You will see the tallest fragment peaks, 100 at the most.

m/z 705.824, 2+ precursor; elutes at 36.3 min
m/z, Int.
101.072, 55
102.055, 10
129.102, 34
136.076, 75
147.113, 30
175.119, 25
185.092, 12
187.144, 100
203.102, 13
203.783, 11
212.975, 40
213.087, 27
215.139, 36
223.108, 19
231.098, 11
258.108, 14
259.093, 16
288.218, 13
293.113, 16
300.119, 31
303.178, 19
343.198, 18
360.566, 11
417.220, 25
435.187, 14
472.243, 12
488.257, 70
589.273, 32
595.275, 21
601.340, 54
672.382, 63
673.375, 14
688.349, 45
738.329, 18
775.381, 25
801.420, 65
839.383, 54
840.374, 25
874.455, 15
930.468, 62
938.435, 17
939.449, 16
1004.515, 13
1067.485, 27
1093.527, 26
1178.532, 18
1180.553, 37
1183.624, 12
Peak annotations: {"y1 +R": 175.119, "y2 +Q": 303.178, "y3 +N": 417.220, "y4 +A": 488.257, "y5 +L": 601.340, "y6 +A": 672.382, "y7 +E": 801.420, "y8 +E": 930.468, "y9 +Y": 1093.527, "y10 +S": 1180.553, "b2 +ET": 231.098, "b2-H2O": 213.087, "b3-H2O": 300.119, "a1": 102.055, "a2": 203.102, "internal EE": 259.093, "internal YE": 293.113, "imm Q": 101.072, "imm Y": 136.076}
Possible peptides:
  ETSYEEALANQR	90%
Modified residues: none | Chemical formula: C58H91N17O24 | Observed mass: 1409.633 Da | Residues the ladder does not order: E1-T2

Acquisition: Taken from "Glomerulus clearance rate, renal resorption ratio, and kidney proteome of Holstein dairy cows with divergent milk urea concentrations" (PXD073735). Biological source: Bos taurus. The sample: strain: German Holstein; material: kidney cortex and medulla; medium: total mixed ration, 15% crude protein. Enzyme: trypsin. Data were collected on Q Exactive HF.